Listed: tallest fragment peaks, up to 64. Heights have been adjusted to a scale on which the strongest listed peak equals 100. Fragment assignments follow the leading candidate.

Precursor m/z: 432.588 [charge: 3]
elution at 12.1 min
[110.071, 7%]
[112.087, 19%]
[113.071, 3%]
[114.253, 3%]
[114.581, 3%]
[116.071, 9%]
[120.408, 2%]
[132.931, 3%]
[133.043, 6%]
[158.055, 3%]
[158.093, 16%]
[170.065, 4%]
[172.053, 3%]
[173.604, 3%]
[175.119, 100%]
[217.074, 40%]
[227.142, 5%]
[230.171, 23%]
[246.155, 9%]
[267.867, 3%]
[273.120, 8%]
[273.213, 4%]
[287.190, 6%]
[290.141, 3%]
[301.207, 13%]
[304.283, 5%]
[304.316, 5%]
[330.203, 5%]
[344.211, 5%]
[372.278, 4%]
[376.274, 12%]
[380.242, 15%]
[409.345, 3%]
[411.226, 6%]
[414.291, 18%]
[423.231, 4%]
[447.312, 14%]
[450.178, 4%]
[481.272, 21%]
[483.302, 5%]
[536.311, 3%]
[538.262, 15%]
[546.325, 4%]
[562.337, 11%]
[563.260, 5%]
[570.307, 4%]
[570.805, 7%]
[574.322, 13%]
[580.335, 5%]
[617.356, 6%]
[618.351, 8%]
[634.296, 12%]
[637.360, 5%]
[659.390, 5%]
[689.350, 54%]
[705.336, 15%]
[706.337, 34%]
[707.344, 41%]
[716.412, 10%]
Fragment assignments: {"376.274": "y1", "447.312": "y2", "562.337": "y3", "659.390": "y4", "330.203": "y4²⁺", "716.412": "y5", "344.211": "b1", "481.272": "b2", "580.335": "b3", "637.360": "b4", "110.071": "imm H", "230.171": "whole tag"}
Suggested sequence: (+229.16)-NHVGPDAK(+229.16) (fairly confident, 90%)
Mods: a TMT 6/10/11-plex tag on the N-terminus and a TMT 6/10/11-plex tag on K8 | Monoisotopic mass: 1294.7399 Da | Backbone bonds with an ion: 7 of 7 | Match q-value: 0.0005 | From protein: Kelch domain containing 4 (Klhdc4, D3ZU48) | Residues: 643-650 | Organism: Rattus norvegicus | Neutral mass: 1294.742 Da | Order not shown by the fragments: none

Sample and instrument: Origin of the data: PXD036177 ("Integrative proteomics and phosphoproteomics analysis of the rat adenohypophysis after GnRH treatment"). This sample is of Rattus norvegicus origin. Experimental condition: material: adenohypophysis; multiplexed conditions: negative control and GnRH (gonadorelin) treated. Digested with trypsin. MS/MS on Q Exactive HF, fragmentation by HCD.